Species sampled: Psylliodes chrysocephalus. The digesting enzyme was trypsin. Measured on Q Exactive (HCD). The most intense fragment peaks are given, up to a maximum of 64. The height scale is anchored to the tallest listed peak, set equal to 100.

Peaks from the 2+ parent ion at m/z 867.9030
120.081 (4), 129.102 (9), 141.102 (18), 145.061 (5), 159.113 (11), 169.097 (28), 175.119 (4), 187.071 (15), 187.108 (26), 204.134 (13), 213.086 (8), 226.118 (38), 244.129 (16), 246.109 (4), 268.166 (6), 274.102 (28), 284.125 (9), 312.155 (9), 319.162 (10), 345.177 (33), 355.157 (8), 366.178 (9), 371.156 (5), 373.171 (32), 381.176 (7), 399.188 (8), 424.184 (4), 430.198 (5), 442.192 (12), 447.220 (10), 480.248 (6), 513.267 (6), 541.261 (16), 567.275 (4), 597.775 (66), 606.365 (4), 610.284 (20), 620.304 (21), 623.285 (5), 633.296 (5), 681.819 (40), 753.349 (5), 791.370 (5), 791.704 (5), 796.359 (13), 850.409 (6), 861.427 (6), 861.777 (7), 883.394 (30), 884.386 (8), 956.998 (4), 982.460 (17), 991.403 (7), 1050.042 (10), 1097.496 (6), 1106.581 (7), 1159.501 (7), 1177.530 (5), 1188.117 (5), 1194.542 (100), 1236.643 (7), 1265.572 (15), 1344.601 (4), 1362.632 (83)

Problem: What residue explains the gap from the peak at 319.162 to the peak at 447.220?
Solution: That is a gap of 128.058, so it matches glutamine (Q) (residue mass 128.059).

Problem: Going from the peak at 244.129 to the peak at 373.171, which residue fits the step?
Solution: The match is glutamate (E): gap 129.042, residue mass 129.043.

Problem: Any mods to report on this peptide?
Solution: Nope.

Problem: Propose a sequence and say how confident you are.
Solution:
1. VSGEPAPDVSWYQDGK: very strong

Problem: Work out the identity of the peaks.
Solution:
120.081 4 n/a
129.102 9 y1-H2O
141.102 18 n/a
145.061 5 internal SG
159.113 11 a2
169.097 28 b2-H2O
175.119 4 n/a
187.071 15 internal GE
187.108 26 b2
204.134 13 y2
213.086 8 internal PD
226.118 38 b3-H2O
244.129 16 b3
246.109 4 n/a
268.166 6 n/a
274.102 28 internal SGE
284.125 9 internal GEP
312.155 9 internal PDV
319.162 10 y3
345.177 33 a4
355.157 8 b4-H2O
366.178 9 n/a
371.156 5 internal SGEP
373.171 32 b4
381.176 7 internal PAPD
399.188 8 internal PDVS
424.184 4 n/a
430.198 5 n/a
442.192 12 n/a
447.220 10 y4
480.248 6 internal PAPDV
513.267 6 a6
541.261 16 b6
567.275 4 internal PAPDVS
597.775 66 y10²⁺
606.365 4 n/a
610.284 20 y5
620.304 21 b7-H2O
623.285 5 n/a
633.296 5 y11²⁺
681.819 40 y12²⁺
753.349 5 n/a
791.370 5 n/a
791.704 5 n/a
796.359 13 y6
850.409 6 n/a
861.427 6 n/a
861.777 7 n/a
883.394 30 y7
884.386 8 n/a
956.998 4 n/a
982.460 17 y8
991.403 7 n/a
1050.042 10 n/a
1097.496 6 y9
1106.581 7 n/a
1159.501 7 n/a
1177.530 5 n/a
1188.117 5 n/a
1194.542 100 y10
1236.643 7 n/a
1265.572 15 y11
1344.601 4 n/a
1362.632 83 y12

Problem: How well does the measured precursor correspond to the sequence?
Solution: The error is +1.0 ppm, given a calculated m/z of 867.9021.

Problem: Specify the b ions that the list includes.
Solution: b2, b3, b4 and b6.

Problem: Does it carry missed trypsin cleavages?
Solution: Zero missed sites.

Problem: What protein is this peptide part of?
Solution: non-specific serine/threonine protein kinase (PSYICH_LOCUS4557, A0A9P0CR31), residues 4369 to 4384.